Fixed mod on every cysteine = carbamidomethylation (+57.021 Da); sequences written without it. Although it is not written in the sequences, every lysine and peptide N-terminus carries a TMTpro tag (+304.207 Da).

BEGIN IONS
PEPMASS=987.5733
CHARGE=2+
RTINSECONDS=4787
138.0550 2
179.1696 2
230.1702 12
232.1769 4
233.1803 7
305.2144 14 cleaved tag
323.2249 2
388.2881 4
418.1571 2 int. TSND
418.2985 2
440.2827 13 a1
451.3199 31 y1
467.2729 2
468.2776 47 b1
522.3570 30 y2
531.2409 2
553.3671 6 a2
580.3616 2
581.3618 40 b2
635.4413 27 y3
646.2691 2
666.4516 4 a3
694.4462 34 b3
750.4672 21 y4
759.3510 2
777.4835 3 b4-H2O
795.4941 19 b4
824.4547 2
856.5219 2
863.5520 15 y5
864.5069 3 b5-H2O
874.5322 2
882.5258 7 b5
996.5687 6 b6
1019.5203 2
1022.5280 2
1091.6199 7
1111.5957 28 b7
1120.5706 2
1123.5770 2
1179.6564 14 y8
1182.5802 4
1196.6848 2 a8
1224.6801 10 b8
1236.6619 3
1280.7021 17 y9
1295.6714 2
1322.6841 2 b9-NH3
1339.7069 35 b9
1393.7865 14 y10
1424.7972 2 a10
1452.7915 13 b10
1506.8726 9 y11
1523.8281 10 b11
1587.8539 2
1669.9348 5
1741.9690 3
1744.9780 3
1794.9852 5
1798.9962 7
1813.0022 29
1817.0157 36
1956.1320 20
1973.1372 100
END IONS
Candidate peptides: {"YILTSNDIDIAK": "confident"}
Modified residues: only the fixed ones | Molecular formula: C77[13C]14H150N16[15N]4O27 | Error: -0.5 ppm | Share of listed intensity explained: 63% | Cleavages seen: 11 of 11 | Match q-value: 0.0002 | From protein: Apolipoprotein D (Apod, P23593) | Protein's organism: Rattus norvegicus | Residues whose order the peaks leave open: none

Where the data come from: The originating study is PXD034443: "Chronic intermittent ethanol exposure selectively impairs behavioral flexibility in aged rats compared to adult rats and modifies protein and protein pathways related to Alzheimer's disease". The material is from Rattus norvegicus. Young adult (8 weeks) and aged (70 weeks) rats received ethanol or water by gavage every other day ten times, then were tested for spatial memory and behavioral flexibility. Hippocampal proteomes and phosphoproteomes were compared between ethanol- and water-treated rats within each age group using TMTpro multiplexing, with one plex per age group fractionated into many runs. Conditions of this sample: material: hippocampus; time: aged (70 weeks old at start); tmt mix: ethanol gavage and water gavage rats; fraction: 6. Proteolytic enzyme: trypsin. MS instrument: Q Exactive HF.